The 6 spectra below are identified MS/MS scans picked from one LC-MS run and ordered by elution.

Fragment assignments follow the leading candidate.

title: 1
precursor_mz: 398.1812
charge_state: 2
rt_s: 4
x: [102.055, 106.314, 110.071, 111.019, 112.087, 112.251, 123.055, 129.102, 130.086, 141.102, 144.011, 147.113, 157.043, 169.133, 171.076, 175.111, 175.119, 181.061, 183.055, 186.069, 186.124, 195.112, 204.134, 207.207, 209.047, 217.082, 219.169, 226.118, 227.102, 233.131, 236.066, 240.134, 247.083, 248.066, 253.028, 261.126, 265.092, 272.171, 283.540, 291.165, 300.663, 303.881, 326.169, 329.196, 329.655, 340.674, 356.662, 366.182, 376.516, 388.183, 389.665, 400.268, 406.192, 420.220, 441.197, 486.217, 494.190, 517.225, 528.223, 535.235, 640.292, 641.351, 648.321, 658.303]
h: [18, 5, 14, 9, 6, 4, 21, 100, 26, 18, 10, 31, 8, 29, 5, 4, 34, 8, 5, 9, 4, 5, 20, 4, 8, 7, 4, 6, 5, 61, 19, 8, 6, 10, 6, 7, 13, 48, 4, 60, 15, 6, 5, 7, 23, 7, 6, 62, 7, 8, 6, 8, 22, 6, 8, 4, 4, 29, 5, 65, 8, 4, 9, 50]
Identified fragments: 147.113 -> y1 +K, 204.134 -> y2 +G, 291.165 -> y3 +S, 406.192 -> y4 +D, 535.235 -> y5 +E, 648.321 -> y6 +I, 261.126 -> b2 +M[+15.9949]I, 129.102 -> y1-H2O, 130.086 -> y1-NH3, 186.124 -> y2-H2O, 388.183 -> y4-H2O, 517.225 -> y5-H2O, 326.169 -> b3-CH4SO, 441.197 -> b4-CH4SO, 233.131 -> a2, 366.182 -> precursor-CH4SO++, 389.665 -> precursor-NH3++, 102.055 -> immonium E
Peptide call: M[+15.9949]IEDSGK
Posterior probability: 99%
PTMs: oxidation on M1
Error: -0.2 ppm
Order not shown by the fragments: none

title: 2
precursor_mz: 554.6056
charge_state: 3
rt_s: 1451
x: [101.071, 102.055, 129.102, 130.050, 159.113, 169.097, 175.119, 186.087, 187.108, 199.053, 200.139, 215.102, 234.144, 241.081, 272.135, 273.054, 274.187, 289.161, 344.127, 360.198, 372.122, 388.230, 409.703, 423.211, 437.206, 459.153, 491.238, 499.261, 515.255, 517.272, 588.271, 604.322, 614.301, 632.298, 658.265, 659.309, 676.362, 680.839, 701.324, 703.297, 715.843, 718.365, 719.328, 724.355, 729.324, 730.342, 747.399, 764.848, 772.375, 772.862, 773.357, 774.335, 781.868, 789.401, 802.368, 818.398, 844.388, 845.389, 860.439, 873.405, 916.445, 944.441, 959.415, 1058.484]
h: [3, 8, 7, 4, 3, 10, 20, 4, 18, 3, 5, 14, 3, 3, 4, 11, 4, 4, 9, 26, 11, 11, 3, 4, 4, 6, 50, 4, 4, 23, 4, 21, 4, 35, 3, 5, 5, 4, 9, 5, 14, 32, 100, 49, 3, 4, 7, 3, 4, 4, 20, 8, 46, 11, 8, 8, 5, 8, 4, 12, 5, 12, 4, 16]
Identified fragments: 175.119 -> y1 +R, 289.161 -> y2 +N, 360.198 -> y3 +A, 491.238 -> y4 +M, 604.322 -> y5 +L, 718.365 -> y6 +N, 789.401 -> y7 +A, 860.439 -> y8 +A, 680.839 -> y12++, 724.355 -> y13++ +S, 781.868 -> y14++ +D, 215.102 -> b2 +VD, 802.368 -> b7, 873.405 -> b8 +A, 437.206 -> b8++, 944.441 -> b9 +A, 1058.484 -> b10 +N, 272.135 -> y2-NH3, 772.375 -> y7-NH3, 715.843 -> y13-NH3++, 772.862 -> y14-H2O++, 773.357 -> y14-NH3++, 187.108 -> a2, 916.445 -> a9, 186.087 -> int. AN, 101.071 -> immonium Q
Peptide call: VDSTRDQAANLMANR
Posterior probability: 99%
PTMs: none
Error: -0.1 ppm
Order not shown by the fragments: T4-Q7

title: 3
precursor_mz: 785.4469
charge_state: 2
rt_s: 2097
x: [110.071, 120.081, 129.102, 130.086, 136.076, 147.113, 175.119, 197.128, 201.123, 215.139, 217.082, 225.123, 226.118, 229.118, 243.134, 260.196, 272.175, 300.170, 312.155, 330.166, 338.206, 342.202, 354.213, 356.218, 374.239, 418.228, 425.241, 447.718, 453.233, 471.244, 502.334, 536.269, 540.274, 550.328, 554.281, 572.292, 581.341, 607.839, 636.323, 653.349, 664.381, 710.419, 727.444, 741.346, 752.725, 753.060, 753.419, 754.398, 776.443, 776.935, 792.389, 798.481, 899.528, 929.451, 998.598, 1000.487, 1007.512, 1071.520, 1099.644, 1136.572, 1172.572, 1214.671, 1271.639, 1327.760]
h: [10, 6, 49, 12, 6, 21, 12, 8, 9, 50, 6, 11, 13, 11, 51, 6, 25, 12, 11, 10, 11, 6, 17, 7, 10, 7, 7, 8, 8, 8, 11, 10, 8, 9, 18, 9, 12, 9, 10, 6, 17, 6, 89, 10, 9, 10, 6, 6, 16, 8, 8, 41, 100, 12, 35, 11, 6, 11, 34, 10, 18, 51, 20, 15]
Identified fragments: 147.113 -> y1 +K, 260.196 -> y2 +L, 374.239 -> y3 +N, 502.334 -> y4 +K, 727.444 -> y6 +PQ, 798.481 -> y7 +A, 899.528 -> y8 +T, 998.598 -> y9 +V, 1099.644 -> y10 +T, 550.328 -> y10++, 1214.671 -> y11 +D, 607.839 -> y11++, 1327.760 -> y12 +L, 664.381 -> y12++, 243.134 -> b2 +EL, 356.218 -> b3 +L, 471.244 -> b4 +D, 572.292 -> b5 +T, 129.102 -> y1-H2O, 130.086 -> y1-NH3, 710.419 -> y6-NH3, 225.123 -> b2-H2O, 338.206 -> b3-H2O, 453.233 -> b4-H2O, 554.281 -> b5-H2O, 653.349 -> b6-H2O, 754.398 -> b7-H2O, 215.139 -> a2, 776.443 -> precursor-H2O++, 776.935 -> precursor-NH3++, 201.123 -> int. TV, 217.082 -> int. DT, 226.118 -> int. PQ, 229.118 -> int. LD, 312.155 -> int. LDT-H2O, 330.166 -> int. LDT, 342.202 -> int. LLD, 354.213 -> int. PQK, 581.341 -> int. PQKNL
Peptide call: ELLDTVTAPQKNLK
Posterior probability: 99%
PTMs: none
Error: +1.2 ppm
Order not shown by the fragments: E1-L2, P9-Q10

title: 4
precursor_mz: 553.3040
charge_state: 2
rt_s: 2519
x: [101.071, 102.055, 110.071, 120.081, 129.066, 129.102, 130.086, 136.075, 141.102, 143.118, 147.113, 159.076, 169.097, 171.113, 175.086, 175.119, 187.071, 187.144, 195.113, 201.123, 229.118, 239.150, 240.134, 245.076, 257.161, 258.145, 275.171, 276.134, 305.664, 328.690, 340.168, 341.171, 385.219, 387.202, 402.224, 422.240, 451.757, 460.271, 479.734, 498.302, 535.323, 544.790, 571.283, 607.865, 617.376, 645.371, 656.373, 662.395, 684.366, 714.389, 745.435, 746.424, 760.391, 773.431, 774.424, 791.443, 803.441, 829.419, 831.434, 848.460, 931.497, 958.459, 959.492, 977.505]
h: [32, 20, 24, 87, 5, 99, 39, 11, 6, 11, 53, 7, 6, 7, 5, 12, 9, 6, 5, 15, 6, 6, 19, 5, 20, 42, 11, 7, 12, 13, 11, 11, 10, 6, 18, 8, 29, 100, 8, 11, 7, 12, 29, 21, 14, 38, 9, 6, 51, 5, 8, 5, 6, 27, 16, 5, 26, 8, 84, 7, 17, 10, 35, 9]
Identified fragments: 147.113 -> y1 +K, 275.171 -> y2 +Q, 422.240 -> y3 +F, 535.323 -> y4 +L, 460.271 -> y7++ +LRD, 187.071 -> b2 +AD, 571.283 -> b5 +LRD, 684.366 -> b6 +L, 831.434 -> b7 +F, 959.492 -> b8 +Q, 129.102 -> y1-H2O, 130.086 -> y1-NH3, 257.161 -> y2-H2O, 258.145 -> y2-NH3, 451.757 -> y7-NH3++, 159.076 -> a2, 656.373 -> a6, 803.441 -> a7, 931.497 -> a8, 544.790 -> precursor-NH3++, 201.123 -> int. DL-CO, 229.118 -> int. DL, 276.134 -> int. FQ, 385.219 -> int. DLR, 498.302 -> int. LRDL, 101.071 -> immonium Q, 120.081 -> immonium F
Peptide call: ADLRDLFQK
Posterior probability: 99%
PTMs: none
Error: +0.6 ppm
Order not shown by the fragments: A1-D2, L3-D5

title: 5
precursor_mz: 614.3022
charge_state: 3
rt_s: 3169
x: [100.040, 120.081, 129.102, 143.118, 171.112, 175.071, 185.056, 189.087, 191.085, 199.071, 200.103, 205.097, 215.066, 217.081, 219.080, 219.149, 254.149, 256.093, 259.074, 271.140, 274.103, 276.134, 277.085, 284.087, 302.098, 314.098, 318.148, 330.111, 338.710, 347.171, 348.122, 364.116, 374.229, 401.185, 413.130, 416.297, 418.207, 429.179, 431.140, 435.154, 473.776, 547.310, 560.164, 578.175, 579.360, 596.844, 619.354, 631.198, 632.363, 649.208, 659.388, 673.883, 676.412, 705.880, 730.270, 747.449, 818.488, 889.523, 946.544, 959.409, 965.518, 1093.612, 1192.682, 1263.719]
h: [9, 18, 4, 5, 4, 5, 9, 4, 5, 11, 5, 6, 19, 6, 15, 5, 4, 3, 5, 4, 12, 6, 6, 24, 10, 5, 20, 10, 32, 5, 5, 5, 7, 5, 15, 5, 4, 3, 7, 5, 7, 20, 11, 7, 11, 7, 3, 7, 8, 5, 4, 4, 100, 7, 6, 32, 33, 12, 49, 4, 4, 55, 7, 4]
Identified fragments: 416.297 -> y3 +LRK, 579.360 -> y4 +Y, 676.412 -> y5 +P, 338.710 -> y5++, 747.449 -> y6 +A, 374.229 -> y6++, 818.488 -> y7 +A, 889.523 -> y8 +A, 946.544 -> y9 +G, 473.776 -> y9++, 1093.612 -> y10 +F, 547.310 -> y10++, 1192.682 -> y11 +V, 596.844 -> y11++, 1263.719 -> y12 +A, 632.363 -> y12++, 705.880 -> y13++ +M[+15.9949], 100.040 -> b1 +[+42.0106]-G, 215.066 -> b2 +D, 302.098 -> b3 +S, 431.140 -> b4 +E, 578.175 -> b5 +M[+15.9949], 649.208 -> b6 +A, 129.102 -> y1-H2O, 659.388 -> y5-NH3, 673.883 -> y13-CH4SO++, 284.087 -> b3-H2O, 413.130 -> b4-H2O, 560.164 -> b5-H2O, 631.198 -> b6-H2O, 730.270 -> b7-H2O, 959.409 -> b10-CH4SO, 274.103 -> a3, 143.118 -> int. AV-CO, 171.112 -> int. AV, 189.087 -> int. SE-CO, 191.085 -> int. M[+15.9949]A-CO, 199.071 -> int. SE-H2O, 200.103 -> int. GAA, 205.097 -> int. FG, 217.081 -> int. SE, 219.080 -> int. M[+15.9949]A, 259.074 -> int. EM[+15.9949]-H2O, 271.140 -> int. GAAA, 276.134 -> int. FGA, 277.085 -> int. EM[+15.9949], 318.148 -> int. M[+15.9949]AV, 330.111 -> int. EM[+15.9949]A-H2O, 347.171 -> int. FGAA, 348.122 -> int. EM[+15.9949]A, 364.116 -> int. SEM[+15.9949], 435.154 -> int. SEM[+15.9949]A, 120.081 -> immonium F
Peptide call: [+42.0106]-GDSEM[+15.9949]AVFGAAAPYLRK
Posterior probability: 99%
PTMs: acetylation on the N-terminus and oxidation on M5
Error: +1.2 ppm
Order not shown by the fragments: L15-K17

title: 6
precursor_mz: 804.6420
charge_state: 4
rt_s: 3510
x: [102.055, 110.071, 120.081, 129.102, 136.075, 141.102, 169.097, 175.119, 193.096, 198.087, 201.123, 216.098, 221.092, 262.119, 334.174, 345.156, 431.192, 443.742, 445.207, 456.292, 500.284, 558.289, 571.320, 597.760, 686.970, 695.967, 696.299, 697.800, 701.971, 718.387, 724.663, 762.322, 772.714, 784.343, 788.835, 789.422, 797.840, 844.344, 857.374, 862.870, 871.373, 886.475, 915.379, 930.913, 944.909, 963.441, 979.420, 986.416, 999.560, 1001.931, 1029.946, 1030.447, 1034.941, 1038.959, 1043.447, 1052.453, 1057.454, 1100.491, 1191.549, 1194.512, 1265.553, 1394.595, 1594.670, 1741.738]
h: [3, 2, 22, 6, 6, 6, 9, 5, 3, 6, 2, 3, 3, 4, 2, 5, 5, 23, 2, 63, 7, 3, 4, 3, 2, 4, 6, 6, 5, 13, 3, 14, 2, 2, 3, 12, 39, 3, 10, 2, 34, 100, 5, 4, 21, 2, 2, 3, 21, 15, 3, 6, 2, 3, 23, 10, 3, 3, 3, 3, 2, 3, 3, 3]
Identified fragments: 175.119 -> y1 +R, 456.292 -> y4 +PAL, 571.320 -> y5 +D, 718.387 -> y6 +F, 789.422 -> y7 +A, 886.475 -> y8 +P, 443.742 -> y8++, 999.560 -> y9 +L, 500.284 -> y9++, 221.092 -> b2 +GY, 334.174 -> b3 +L, 844.344 -> b7, 915.379 -> b8 +A, 986.416 -> b9 +A, 1057.454 -> b10 +A, 1194.512 -> b11 +H, 597.760 -> b11++, 1265.553 -> b12 +A, 1394.595 -> b13 +E, 697.800 -> b13++, 762.322 -> b14++ +E, 1594.670 -> b15 +A, 797.840 -> b15++, 1741.738 -> b16 +F, 871.373 -> b16++, 944.909 -> b17++ +F, 1001.931 -> b18++ +N, 1052.453 -> b19++ +T, 701.971 -> b19+++, 445.207 -> b4-H2O, 788.835 -> b15-H2O++, 1043.447 -> b19-H2O++, 1100.491 -> b20-NH3++, 193.096 -> a2, 141.102 -> int. PA-CO, 169.097 -> int. PA, 198.087 -> int. NT-H2O, 216.098 -> int. NT, 262.119 -> int. FN, 431.192 -> int. PAFD, 102.055 -> immonium E, 110.071 -> immonium H, 120.081 -> immonium F, 136.075 -> immonium Y
Peptide call: GYLEDEHAAAHAEEAFFNTILPAFDPALR
Posterior probability: 99%
PTMs: none
Error: +0.9 ppm
Order not shown by the fragments: G1-Y2, E4-H7, P26-L28

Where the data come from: Derived from Homo sapiens. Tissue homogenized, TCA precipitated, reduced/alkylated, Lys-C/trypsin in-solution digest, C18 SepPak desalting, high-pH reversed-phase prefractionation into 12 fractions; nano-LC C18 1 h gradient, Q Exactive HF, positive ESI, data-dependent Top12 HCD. Experimental condition: material: right atrium biopsy; clinical group: mitral valve regurgitation; fraction: 4. For digestion, trypsin was used. MS/MS fragmentation: HCD.